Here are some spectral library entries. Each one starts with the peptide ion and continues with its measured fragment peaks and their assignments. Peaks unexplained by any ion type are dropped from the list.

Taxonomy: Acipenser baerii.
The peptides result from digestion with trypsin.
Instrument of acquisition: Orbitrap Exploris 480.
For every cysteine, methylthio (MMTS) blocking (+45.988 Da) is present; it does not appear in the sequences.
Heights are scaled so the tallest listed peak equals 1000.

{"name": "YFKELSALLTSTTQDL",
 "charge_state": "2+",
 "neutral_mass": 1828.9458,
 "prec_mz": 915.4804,
 "Mz": [120.081,132.102,136.076,189.087,212.103,215.137,230.114,247.128,283.145,311.139,345.138,357.176,375.187,439.237,446.189,459.207,550.265,568.275,577.287,583.829,664.333,681.360,747.352,768.394,821.424,839.431,878.453,924.520,934.507,952.513,1065.592,1148.640,1166.641,1437.778],
 "h": [490,353,441,166,290,180,604,148,429,142,407,527,360,132,167,167,158,387,135,133,133,430,156,197,162,562,145,139,214,1000,532,156,243,146],
 "label": ["imm. F","y1","imm. Y","int TS","int TQ-H2O","int LT","int TQ","y2","a2","b2","int TQD","y3-H2O","y3","b3","int TTQD","y4-NH3","b4-H2O","b4","y5","b10²⁺","b5-NH3","b5","y7-H2O","b6","b7-H2O","b7","y8","a8","b8-H2O","b8","b9","b10-H2O","b10","b13-H2O"]}
Conf.: 0.99

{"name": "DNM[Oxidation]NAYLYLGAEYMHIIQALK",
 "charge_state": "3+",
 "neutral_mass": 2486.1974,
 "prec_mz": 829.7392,
 "Mz": [110.071,136.076,147.113,334.179,349.152,377.114,411.767,459.294,572.377,685.461,822.525,953.569,1116.639,1245.664,1316.718,1373.720,1486.815,1649.875],
 "h": [310,894,309,106,138,160,89,117,255,193,319,227,196,227,171,1000,513,111],
 "label": ["imm. H","imm. Y","y1","int YLG","int NAY","b3","y7²⁺","y4","y5","y6","y7","y8","y9","y10","y11","y12","y13","y14"]}
Conf.: 0.99

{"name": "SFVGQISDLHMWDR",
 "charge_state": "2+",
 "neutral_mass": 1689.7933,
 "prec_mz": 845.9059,
 "Mz": [110.071,157.097,159.092,175.117,201.123,207.113,235.109,285.157,290.147,334.173,476.224,607.263,744.325,857.409,972.428,1042.459,1059.469,1172.553,1282.606,1283.589,1300.619,1340.618,1357.633,1456.713],
 "h": [414,94,261,389,73,749,639,173,68,179,141,234,291,433,213,81,1000,601,90,111,148,129,821,317],
 "label": ["imm. H","int VG","imm. W","y1","int IS","a2","b2","int VGQ","y2","b3","y3","y4","y5","y6","y7","y8-NH3","y8","y9","y10-H2O","y10-NH3","y10","y11-NH3","y11","y12"]}
Conf.: 0.99